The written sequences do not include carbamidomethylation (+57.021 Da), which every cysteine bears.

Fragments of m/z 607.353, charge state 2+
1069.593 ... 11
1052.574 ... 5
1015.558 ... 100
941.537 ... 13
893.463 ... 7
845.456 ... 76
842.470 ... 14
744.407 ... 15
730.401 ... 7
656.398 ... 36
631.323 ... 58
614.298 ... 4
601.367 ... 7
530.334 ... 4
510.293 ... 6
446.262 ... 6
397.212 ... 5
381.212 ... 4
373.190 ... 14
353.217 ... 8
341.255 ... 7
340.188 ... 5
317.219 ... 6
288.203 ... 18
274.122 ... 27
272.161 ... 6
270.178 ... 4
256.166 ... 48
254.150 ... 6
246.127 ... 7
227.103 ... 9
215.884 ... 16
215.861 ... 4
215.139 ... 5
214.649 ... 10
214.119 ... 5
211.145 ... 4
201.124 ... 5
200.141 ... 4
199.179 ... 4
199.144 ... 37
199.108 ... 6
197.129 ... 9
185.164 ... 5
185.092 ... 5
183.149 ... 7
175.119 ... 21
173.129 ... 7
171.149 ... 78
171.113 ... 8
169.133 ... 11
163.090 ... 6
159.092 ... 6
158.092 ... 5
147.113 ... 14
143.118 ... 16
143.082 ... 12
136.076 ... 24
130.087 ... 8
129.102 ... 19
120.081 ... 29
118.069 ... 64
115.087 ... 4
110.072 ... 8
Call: VVGITLPVMER, probability 0.99
PTMs: none | Elemental formula: C54H96N14O15S | Theoretical neutral mass: 1212.6900 Da | Bond coverage: 6 of 10 | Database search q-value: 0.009 | Protein: polyribonucleotide nucleotidyltransferase (LOC100824934, I1H3D7) | Residues: 649-659 | Measured neutral mass: 1212.691 Da
Fragment assignments:
1069.593 ... 11 unknown
1052.574 ... 5 unknown
1015.558 ... 100 y9
941.537 ... 13 unknown
893.463 ... 7 unknown
845.456 ... 76 y7
842.470 ... 14 unknown
744.407 ... 15 y6
730.401 ... 7 unknown
656.398 ... 36 unknown
631.323 ... 58 y5
614.298 ... 4 y5-NH3
601.367 ... 7 unknown
530.334 ... 4 unknown
510.293 ... 6 unknown
446.262 ... 6 unknown
397.212 ... 5 unknown
381.212 ... 4 unknown
373.190 ... 14 unknown
353.217 ... 8 unknown
341.255 ... 7 unknown
340.188 ... 5 unknown
317.219 ... 6 unknown
288.203 ... 18 unknown
274.122 ... 27 unknown
272.161 ... 6 int. GIT
270.178 ... 4 unknown
256.166 ... 48 b3
254.150 ... 6 int. GIT-H2O
246.127 ... 7 unknown
227.103 ... 9 unknown
215.884 ... 16 unknown
215.861 ... 4 unknown
215.139 ... 5 int. IT
214.649 ... 10 unknown
214.119 ... 5 unknown
211.145 ... 4 int. LP
201.124 ... 5 unknown
200.141 ... 4 unknown
199.179 ... 4 unknown
199.144 ... 37 b2
199.108 ... 6 unknown
197.129 ... 9 int. PV
185.164 ... 5 unknown
185.092 ... 5 unknown
183.149 ... 7 int. LP-CO
175.119 ... 21 y1
173.129 ... 7 unknown
171.149 ... 78 a2
171.113 ... 8 int. GI
169.133 ... 11 int. PV-CO
163.090 ... 6 unknown
159.092 ... 6 unknown
158.092 ... 5 y1-NH3
147.113 ... 14 unknown
143.118 ... 16 int. GI-CO
143.082 ... 12 unknown
136.076 ... 24 unknown
130.087 ... 8 unknown
129.102 ... 19 unknown
120.081 ... 29 unknown
118.069 ... 64 unknown
115.087 ... 4 unknown
110.072 ... 8 unknown

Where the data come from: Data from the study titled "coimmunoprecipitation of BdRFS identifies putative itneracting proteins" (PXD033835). Species: Brachypodium distachyon. Conditions of this sample: material: leaf; health: healthy; extract: co-immunoprecipitation eluate, in-gel trypsin digest. The peptides result from digestion with trypsin. The measurements were made on Q Exactive HF. These are deconvoluted peaks, so an ion of higher charge, the precursor included, can appear at its 1+ m/z.